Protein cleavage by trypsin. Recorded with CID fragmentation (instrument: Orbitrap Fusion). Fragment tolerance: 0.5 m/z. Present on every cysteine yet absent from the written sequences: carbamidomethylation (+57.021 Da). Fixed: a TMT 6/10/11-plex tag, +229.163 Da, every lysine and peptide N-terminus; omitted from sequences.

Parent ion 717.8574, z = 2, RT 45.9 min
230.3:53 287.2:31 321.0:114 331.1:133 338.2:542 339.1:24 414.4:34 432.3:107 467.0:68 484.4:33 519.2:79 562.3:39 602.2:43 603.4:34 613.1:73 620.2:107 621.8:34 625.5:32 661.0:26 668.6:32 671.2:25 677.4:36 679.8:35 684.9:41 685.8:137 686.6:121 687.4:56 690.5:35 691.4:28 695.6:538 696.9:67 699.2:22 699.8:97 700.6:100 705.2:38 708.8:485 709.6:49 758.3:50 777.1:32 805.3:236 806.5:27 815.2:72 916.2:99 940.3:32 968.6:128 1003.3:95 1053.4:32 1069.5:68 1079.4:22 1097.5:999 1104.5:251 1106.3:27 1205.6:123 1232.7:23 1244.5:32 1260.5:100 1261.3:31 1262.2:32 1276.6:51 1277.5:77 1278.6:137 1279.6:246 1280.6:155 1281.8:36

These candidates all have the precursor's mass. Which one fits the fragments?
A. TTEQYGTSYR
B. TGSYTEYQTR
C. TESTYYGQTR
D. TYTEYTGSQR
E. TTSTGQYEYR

E, TTSTGQYEYR.

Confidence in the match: almost certain
Peak annotations: y2-17 = 321.0, b1 = 331.1, y2 = 338.2, b2 = 432.3, y3 = 467.0, b3 = 519.2, b4-18 = 602.2, y4-17 = 613.1, b4 = 620.2, b5 = 677.4, parent-18^2 = 708.8, y5 = 758.3, b6 = 805.3, y6 = 815.2, y7 = 916.2, b7 = 968.6, y8 = 1003.3, a8 = 1069.5, b8-18 = 1079.4, b8 = 1097.5, y9 = 1104.5, b9 = 1260.5